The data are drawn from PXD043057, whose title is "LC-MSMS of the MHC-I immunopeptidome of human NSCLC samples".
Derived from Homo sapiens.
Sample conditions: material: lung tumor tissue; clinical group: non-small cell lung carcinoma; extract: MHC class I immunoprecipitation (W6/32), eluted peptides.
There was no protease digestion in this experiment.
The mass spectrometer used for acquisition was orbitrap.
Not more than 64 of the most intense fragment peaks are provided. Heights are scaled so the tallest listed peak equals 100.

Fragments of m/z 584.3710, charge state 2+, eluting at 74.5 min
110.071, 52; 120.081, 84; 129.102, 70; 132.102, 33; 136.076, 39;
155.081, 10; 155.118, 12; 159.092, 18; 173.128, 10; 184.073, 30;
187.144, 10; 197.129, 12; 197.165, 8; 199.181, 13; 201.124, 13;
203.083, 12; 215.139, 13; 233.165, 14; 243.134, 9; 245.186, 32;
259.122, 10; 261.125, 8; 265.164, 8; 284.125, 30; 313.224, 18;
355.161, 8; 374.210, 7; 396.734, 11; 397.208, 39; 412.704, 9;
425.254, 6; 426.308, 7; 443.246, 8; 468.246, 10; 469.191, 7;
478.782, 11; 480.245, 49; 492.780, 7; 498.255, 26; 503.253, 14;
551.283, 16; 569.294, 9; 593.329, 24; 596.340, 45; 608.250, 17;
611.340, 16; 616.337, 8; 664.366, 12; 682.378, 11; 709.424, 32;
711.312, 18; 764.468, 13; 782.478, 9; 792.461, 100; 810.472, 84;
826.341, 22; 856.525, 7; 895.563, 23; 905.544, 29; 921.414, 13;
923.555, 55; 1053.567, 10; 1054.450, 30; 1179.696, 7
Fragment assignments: y1 +L = 132.102, y2 +I = 245.186, b3 +KLA = 313.224, b6 +PGE = 596.340, b7 +L = 709.424, b8 +T = 810.472, b9 +I = 923.555, b8-H2O = 792.461, b8-H2O^2 = 396.734, b9-H2O = 905.544, a8 = 782.478, a9 = 895.563, PGE internal = 284.125, APGE internal = 355.161, PGEL internal = 397.208, PGELT internal = 498.255, PGELTI internal = 611.340
Candidate: KLAPGELTIIL, 99%
Molecular formula: C55H98N12O15 | Mass error: -0.0 ppm | Intensity explained: 42% | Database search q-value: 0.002 | Source protein: Apolipoprotein B-100 (APOB, P04114)